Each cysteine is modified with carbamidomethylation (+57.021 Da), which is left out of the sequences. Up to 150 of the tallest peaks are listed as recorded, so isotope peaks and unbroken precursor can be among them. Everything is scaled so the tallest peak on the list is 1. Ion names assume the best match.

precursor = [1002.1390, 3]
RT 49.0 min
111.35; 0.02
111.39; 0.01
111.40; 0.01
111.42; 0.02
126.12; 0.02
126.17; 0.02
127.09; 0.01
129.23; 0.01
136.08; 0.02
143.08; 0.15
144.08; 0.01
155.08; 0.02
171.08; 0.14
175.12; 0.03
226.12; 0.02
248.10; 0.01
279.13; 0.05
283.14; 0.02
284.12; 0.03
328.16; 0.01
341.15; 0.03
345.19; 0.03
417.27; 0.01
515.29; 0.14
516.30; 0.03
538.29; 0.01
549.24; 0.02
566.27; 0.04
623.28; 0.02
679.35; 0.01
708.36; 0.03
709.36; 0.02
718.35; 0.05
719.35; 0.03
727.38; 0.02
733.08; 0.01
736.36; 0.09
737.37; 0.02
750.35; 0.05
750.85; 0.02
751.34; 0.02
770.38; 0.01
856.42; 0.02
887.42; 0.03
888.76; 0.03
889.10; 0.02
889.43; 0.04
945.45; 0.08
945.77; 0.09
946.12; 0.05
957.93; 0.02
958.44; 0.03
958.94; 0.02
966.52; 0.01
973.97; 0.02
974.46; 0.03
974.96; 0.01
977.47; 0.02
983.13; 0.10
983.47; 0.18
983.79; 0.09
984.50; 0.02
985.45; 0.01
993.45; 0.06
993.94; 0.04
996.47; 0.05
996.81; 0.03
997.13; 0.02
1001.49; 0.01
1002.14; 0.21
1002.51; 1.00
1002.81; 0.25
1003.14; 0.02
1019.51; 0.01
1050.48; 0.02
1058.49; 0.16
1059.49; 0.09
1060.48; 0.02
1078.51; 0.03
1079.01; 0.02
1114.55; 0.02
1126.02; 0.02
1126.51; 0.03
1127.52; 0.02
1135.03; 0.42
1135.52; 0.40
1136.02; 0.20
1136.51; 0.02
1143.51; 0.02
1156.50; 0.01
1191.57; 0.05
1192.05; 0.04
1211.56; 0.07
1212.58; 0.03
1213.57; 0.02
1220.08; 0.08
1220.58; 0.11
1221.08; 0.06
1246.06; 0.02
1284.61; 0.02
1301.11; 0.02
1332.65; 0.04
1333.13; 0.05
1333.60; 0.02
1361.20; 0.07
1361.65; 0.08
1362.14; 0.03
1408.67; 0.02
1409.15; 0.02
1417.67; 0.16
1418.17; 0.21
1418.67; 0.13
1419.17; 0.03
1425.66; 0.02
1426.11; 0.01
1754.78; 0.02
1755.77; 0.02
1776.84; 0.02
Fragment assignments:
y1 +R 175.12
y3 +P[Oxidation]G 345.19
y5 +GL 515.29
y9 887.42
y11 +GN 1058.49
y15(2+) 750.35
y20(2+) 957.93
y21(2+) +A 993.45
y23(2+) +GL 1078.51
y24(2+) +P[Oxidation] 1135.03
y25(2+) +L 1191.57
y26(2+) +G 1220.08
y28(2+) +PQ 1332.65
y30(2+) +P[Oxidation]G 1417.67
y30(3+) 945.45
y31(3+) +P[Oxidation] 983.13
b2 +GP[Oxidation] 171.08
b3 +P[Oxidation] 284.12
b4 +G 341.15
b7 +PQG 623.28
b8 +L 736.36
b11 +P[Oxidation]GL 1019.51
b21(2+) 973.97
y3-NH3 328.16
y12-NH3 1156.50
y24-H2O(2+) 1126.02
y26-NH3(2+) 1211.56
y30-H2O(2+) 1408.67
y30-NH3(2+) 1409.15
b6-NH3 549.24
b8-H2O 718.35
b8-NH3 719.35
b23-H2O(2+) 1050.48
a2 143.08
precursor-NH3(3+) 996.47
precursor(3+) 1002.14
GP-CO internal 127.09
GP internal 155.08
PQ internal 226.12
GPQ internal 283.14
a2 13C 144.08
y5 13C 516.30
b8 13C 737.37
y15(2+) 13C 750.85
b21(2+) 13C 974.46
b21(2+) 13C2 974.96
y31(3+) 13C 983.47
y21(2+) 13C 993.94
precursor-NH3(3+) 13C 996.81
y11 13C 1059.49
y11 13C2 1060.48
y23(2+) 13C 1079.01
y24(2+) 13C 1135.52
y24(2+) 13C2 1136.02
y24(2+) 13C3 1136.51
y26(2+) 13C 1220.58
y26(2+) 13C2 1221.08
y30(2+) 13C 1418.17
y30(2+) 13C2 1418.67
y30(2+) 13C3 1419.17
Best match: GP[Oxidation]P[Oxidation]GPQGLP[Oxidation]GLAGTAGEP[Oxidation]GRDGNP[Oxidation]GSDGLP[Oxidation]GR (prob. 40%)
Neutral mass: 3003.395 Da

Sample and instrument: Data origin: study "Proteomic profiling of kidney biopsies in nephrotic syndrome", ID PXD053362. Species sampled: Homo sapiens. Kidney biopsies from children and adults with idiopathic nephrotic syndrome, classified as minimal change disease or focal segmental glomerulosclerosis across three age groups, were laser-microdissected into glomeruli and tubulointerstitium and analysed by label-free proteomics. The aim was to find proteomic patterns related to histological pattern and age. The sample: material: laser-microdissected kidney biopsy tissue (FFPE); clinical group: idiopathic nephrotic syndrome. Digestion enzyme: trypsin. Setup: Orbitrap Exploris 480, HCD.